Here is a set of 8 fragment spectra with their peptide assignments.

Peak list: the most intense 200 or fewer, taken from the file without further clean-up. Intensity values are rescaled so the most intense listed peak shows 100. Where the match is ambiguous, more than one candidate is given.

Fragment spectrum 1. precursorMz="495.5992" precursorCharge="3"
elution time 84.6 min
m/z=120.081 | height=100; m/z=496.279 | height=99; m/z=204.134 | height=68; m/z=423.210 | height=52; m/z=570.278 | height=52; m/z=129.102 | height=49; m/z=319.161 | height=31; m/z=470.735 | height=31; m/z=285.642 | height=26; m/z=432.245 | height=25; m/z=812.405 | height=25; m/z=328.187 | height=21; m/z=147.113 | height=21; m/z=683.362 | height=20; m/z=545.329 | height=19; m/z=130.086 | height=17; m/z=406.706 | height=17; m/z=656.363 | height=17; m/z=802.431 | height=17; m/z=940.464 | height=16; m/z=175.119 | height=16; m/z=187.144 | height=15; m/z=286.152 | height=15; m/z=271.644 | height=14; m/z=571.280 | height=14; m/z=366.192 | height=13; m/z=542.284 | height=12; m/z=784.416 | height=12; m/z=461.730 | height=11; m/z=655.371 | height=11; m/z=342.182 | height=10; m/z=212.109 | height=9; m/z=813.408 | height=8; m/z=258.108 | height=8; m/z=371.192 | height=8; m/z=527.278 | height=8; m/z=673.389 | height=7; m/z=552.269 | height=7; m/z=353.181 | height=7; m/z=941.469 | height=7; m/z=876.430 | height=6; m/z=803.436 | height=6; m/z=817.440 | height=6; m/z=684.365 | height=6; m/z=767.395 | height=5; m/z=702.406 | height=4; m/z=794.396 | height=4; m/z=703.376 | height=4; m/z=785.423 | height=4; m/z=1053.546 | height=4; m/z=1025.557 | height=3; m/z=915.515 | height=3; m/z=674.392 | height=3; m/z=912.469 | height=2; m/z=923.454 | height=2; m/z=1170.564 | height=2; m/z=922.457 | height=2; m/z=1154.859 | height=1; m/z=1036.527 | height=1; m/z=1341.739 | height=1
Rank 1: ERHFLEQLLDGK (confidence 0.99)
Theoretical neutral mass: 1483.7783 Da
Peak annotations:
120.081	Imm-F
129.102	y1-H2O
130.086	y1-NH3
147.113	y1
204.134	y2
212.109	b3^2
258.108	int EQ
285.642	b4^2
286.152	b2
319.161	y3
342.182	b5^2
353.181	int LEQ-H2O
371.192	int LEQ
406.706	b6^2
423.210	b3
432.245	y4
461.730	b7-H2O^2
470.735	b7^2
527.278	b8^2
542.284	a4
545.329	y5
552.269	b4-H2O
570.278	b4
571.280	b4 iso1
655.371	y6-H2O
656.363	y6-NH3
673.389	y6
674.392	y6 iso1
683.362	b5
684.365	b5 iso1
784.416	y7-H2O
785.423	y7-H2O iso1
794.396	b6-H2O
802.431	y7
803.436	y7 iso1
812.405	b6
813.408	b6 iso1
912.469	a7
915.515	y8
922.457	b7-H2O
940.464	b7
941.469	b7 iso1
1025.557	a8
1036.527	b8-NH3
1053.546	b8

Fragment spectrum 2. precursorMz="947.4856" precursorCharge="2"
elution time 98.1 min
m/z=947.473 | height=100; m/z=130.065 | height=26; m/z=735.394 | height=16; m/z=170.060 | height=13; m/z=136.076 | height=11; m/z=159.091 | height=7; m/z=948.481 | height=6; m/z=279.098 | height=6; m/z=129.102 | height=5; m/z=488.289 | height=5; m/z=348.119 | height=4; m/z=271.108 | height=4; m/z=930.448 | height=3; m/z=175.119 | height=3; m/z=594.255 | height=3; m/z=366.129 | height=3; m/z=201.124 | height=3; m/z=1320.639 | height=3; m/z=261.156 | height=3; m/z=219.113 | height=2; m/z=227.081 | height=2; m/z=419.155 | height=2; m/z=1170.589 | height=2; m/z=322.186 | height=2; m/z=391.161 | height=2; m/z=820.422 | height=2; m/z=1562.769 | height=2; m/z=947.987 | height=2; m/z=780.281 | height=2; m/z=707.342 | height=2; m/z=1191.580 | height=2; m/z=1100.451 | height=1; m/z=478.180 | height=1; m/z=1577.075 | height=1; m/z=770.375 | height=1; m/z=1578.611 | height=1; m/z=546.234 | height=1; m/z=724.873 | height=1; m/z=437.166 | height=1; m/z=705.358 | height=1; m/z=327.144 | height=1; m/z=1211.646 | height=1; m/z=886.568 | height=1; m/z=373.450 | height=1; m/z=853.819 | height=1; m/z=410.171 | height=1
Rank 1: FAINKEEEILLSDMNK (confidence 0.90)
Theoretical neutral mass: 1892.9554 Da
Peak annotations:
129.102	y1-H2O
219.113	b2
261.156	y2
594.255	y5
707.342	y6
724.873	y12^2
820.422	y7
1170.589	b10-NH3
1191.580	y10
1320.639	y11
1562.769	y13

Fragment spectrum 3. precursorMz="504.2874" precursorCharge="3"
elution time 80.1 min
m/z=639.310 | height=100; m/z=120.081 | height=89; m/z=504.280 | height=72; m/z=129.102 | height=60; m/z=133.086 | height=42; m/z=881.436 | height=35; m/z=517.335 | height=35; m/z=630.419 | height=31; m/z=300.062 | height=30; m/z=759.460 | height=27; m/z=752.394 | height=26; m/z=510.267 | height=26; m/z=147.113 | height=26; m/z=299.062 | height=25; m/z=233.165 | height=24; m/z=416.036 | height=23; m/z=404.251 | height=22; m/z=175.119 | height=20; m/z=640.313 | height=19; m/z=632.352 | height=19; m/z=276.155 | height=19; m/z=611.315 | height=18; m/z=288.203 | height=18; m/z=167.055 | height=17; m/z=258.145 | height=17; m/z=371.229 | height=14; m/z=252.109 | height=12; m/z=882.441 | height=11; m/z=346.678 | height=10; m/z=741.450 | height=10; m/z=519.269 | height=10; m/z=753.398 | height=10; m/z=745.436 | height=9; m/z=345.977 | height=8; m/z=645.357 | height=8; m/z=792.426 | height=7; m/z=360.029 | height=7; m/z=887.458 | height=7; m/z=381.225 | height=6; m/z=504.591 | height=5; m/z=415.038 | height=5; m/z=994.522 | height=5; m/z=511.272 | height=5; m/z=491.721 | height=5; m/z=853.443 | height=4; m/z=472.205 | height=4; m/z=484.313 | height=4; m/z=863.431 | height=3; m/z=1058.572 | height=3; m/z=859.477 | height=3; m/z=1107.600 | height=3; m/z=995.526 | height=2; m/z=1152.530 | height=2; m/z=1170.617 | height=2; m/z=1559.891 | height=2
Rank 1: (-17.03)-QRLEEIEIIKEK (confidence 0.99)
Theoretical neutral mass: 1509.8403 Da
Peak annotations:
129.102	y1-H2O
147.113	y1
258.145	y2-H2O
276.155	y2
371.229	y6-H2O^2
381.225	b3
404.251	y3
484.313	int EIIK
510.267	b4
511.272	b4 iso1
517.335	y4
611.315	a5
630.419	y5
639.310	b5
640.313	b5 iso1
741.450	y6-H2O
752.394	b6
753.398	b6 iso1
759.460	y6
853.443	a7
863.431	b7-H2O
881.436	b7
882.441	b7 iso1
994.522	b8
995.526	b8 iso1
1107.600	b9

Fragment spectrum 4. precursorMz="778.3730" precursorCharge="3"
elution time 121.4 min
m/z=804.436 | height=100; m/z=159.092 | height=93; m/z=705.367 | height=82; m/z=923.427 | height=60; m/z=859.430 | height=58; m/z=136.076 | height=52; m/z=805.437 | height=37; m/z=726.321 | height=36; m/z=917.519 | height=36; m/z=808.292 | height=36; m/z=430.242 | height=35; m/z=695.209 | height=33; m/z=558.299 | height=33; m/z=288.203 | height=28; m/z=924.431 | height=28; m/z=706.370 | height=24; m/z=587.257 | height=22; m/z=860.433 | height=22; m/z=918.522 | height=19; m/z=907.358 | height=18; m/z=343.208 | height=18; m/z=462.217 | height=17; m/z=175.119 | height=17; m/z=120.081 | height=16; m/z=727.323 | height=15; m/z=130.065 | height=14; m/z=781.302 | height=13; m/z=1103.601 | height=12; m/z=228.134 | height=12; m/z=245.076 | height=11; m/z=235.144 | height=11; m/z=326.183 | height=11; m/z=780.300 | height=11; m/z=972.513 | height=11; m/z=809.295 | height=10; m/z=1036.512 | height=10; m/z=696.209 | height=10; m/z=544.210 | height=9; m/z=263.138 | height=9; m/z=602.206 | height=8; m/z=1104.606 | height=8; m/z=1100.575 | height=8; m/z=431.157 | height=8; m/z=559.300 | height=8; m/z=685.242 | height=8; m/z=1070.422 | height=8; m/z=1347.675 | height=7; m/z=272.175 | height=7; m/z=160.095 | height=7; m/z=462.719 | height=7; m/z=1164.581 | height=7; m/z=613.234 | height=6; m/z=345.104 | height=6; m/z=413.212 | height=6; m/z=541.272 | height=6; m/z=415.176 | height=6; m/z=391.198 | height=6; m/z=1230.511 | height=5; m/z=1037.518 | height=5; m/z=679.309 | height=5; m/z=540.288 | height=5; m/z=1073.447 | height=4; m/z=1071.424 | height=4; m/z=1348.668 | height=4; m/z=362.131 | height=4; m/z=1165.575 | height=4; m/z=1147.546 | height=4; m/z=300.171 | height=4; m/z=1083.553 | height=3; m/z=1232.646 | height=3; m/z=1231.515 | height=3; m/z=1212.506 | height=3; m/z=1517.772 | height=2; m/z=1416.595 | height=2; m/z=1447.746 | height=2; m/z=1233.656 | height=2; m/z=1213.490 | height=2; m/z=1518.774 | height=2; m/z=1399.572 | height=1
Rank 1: DNDQETIAVDEWIVFQSPAR (confidence 0.99)
Theoretical neutral mass: 2332.0972 Da
Peak annotations:
120.081	Imm-F
159.092	Imm-W
160.095	Imm-W iso1
175.119	y1
245.076	int DE
272.175	int WI-CO
300.171	int WI
326.183	y3-NH3
343.208	y3
345.104	b3
413.212	y4-NH3
430.242	y4
431.157	int DEW
540.288	y5-H2O
541.272	y5-NH3
558.299	y5
559.300	y5 iso1
602.206	b5
685.242	b6-H2O
705.367	y6
706.370	y6 iso1
804.436	y7
805.437	y7 iso1
917.519	y8
918.522	y8 iso1
1103.601	y9
1104.606	y9 iso1
1212.506	b11-H2O
1213.490	b11-NH3
1230.511	b11
1231.515	b11 iso1
1232.646	y10
1233.656	y10 iso1
1347.675	y11
1348.668	y11 iso1
1399.572	b12-NH3
1416.595	b12
1517.772	y13
1518.774	y13 iso1

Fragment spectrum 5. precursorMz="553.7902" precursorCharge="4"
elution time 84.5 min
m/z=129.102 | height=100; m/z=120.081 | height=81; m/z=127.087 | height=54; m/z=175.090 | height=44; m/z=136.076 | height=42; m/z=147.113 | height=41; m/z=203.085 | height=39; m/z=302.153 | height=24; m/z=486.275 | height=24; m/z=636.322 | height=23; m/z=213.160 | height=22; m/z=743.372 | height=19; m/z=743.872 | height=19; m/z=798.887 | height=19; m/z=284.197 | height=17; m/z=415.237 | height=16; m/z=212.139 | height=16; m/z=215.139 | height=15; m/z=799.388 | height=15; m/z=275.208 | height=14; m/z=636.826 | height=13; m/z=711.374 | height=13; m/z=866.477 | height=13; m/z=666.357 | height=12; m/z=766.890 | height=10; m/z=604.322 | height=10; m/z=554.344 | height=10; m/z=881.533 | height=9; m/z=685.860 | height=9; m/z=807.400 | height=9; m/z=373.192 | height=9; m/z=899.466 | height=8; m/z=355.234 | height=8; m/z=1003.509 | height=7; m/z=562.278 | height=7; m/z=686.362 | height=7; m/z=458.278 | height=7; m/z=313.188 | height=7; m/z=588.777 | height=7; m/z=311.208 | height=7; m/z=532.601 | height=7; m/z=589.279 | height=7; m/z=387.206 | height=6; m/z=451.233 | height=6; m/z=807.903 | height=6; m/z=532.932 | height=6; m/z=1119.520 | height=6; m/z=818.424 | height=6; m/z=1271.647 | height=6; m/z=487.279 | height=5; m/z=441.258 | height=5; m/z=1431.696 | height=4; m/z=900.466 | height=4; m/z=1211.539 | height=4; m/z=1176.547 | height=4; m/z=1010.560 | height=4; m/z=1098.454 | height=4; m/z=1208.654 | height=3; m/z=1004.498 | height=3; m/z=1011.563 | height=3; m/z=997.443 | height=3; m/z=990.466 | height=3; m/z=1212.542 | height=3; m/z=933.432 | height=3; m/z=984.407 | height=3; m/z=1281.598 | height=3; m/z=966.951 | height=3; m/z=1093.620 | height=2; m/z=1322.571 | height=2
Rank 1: AMVLALQDVNM(+15.99)EHLENLKK (confidence 0.99)
Theoretical neutral mass: 2211.1392 Da
Peak annotations:
129.102	y1-H2O
147.113	y1
175.090	a2
203.085	b2
275.208	y2
284.197	int VLA
302.153	b3
313.188	int ALQ
415.237	b4
458.278	a5
486.275	b5
487.279	b5 iso1
604.322	y10-CH4SO^2
636.322	y10^2
636.826	y10^2 iso1
685.860	y11^2
686.362	y11^2 iso1
711.374	y12-CH4SO^2
743.372	y12^2
743.872	y12^2 iso1
798.887	y13-NH3^2
799.388	y13-NH3^2 iso1
807.400	y13^2
807.903	y13^2 iso1
899.466	y15^2
1010.560	y8
1011.563	y8 iso1
1271.647	y10

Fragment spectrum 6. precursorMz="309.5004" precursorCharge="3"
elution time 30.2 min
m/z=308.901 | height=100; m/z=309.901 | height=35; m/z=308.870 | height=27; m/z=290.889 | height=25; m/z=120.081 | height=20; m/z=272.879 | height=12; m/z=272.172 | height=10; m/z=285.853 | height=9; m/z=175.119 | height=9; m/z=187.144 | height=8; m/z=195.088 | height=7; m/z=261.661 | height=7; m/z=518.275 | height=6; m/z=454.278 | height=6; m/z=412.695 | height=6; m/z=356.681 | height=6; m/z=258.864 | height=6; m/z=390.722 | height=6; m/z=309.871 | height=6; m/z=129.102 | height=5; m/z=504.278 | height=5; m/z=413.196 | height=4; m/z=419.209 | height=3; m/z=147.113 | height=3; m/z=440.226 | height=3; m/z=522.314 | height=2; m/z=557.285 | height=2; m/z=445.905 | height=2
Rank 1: TLGHVM(+15.99)PR (confidence 0.99)
Theoretical neutral mass: 925.4804 Da
Peak annotations:
175.119	y1
187.144	a2
272.172	y2
356.681	y6^2
419.209	y3
454.278	y4-CH4SO
518.275	y4

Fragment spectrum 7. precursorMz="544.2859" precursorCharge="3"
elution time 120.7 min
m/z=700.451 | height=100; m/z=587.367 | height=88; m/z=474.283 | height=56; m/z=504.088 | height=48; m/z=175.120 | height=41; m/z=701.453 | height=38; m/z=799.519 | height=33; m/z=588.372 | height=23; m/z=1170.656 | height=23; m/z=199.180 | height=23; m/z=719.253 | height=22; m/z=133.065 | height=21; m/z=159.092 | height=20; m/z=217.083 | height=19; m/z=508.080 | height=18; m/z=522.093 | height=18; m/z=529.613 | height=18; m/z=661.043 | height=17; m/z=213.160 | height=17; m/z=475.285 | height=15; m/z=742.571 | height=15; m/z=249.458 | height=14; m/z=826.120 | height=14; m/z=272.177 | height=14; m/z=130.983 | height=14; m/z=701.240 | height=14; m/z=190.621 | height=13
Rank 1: TDSGNEDLVIIWLR (confidence 0.99)
Theoretical neutral mass: 1629.8362 Da
Peak annotations:
159.092	Imm-W
175.120	y1
213.160	int LV
217.083	b2
474.283	y3
475.285	y3 iso1
587.367	y4
588.372	y4 iso1
700.451	y5
701.240	b7-H2O
701.453	y5 iso1
719.253	b7
799.519	y6

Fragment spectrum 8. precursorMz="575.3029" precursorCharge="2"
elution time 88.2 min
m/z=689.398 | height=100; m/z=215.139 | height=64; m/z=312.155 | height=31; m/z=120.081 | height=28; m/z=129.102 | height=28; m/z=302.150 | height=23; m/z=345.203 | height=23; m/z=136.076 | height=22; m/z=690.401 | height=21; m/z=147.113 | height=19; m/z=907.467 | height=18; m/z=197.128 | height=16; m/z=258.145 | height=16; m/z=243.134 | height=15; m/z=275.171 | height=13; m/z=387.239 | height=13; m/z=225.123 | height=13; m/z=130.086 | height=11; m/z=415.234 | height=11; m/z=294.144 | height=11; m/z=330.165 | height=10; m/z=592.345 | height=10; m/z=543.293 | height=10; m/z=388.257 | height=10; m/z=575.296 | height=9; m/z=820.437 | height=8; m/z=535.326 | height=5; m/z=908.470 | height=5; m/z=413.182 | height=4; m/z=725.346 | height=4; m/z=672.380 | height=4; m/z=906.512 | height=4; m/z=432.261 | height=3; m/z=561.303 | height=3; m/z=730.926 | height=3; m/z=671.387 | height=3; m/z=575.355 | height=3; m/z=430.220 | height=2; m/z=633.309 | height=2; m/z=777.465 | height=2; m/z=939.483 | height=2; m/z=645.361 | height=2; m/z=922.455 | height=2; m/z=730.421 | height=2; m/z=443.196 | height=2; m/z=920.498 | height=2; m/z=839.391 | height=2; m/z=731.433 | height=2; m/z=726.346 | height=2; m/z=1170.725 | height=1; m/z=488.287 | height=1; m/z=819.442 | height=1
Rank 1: ELSMPGFIQK (confidence 0.99)
Theoretical neutral mass: 1148.5900 Da
Peak annotations:
120.081	Imm-F
129.102	y1-H2O
130.086	y1-NH3
147.113	y1
215.139	a2
225.123	b2-H2O
243.134	b2
258.145	y2-NH3
275.171	y2
302.150	int PGF
312.155	b3-H2O
330.165	b3
345.203	y6^2
388.257	y3
415.234	int PGFI
443.196	b4-H2O
535.326	y4
543.293	int PGFIQ
592.345	y5
689.398	y6
690.401	y6 iso1
820.437	y7
907.467	y8
908.470	y8 iso1

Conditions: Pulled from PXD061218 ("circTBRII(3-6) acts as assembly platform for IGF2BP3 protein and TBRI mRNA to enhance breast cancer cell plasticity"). The sample material stems from Homo sapiens. Sample conditions: strain: MDA-MB-231; material: cell lysate; extract: RNA pull-down with biotinylated antisense probe, on-bead tryptic digest. Protein digestion was performed with trypsin. Instrument: Orbitrap Exploris 480, HCD.